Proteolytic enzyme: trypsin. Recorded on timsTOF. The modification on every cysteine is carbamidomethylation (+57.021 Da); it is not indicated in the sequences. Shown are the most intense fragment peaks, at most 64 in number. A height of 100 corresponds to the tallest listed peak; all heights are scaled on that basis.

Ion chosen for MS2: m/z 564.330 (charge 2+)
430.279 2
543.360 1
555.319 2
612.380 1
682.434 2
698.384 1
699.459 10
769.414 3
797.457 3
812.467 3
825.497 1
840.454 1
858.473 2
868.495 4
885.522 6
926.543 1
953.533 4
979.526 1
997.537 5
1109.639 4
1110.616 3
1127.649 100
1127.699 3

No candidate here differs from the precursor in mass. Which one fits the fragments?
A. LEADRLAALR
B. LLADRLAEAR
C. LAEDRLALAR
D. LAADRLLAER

Which one? A, LEADRLAALR.

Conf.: 99%
Peak identities: 430.279: y4, 543.360: y5, 555.319: p-18(2+), 682.434: y6-17, 698.384: b6, 699.459: y6, 769.414: b7, 797.457: y7-17, 840.454: b8, 868.495: y8-17, 885.522: y8, 953.533: b9, 997.537: y9-17, 1127.649: p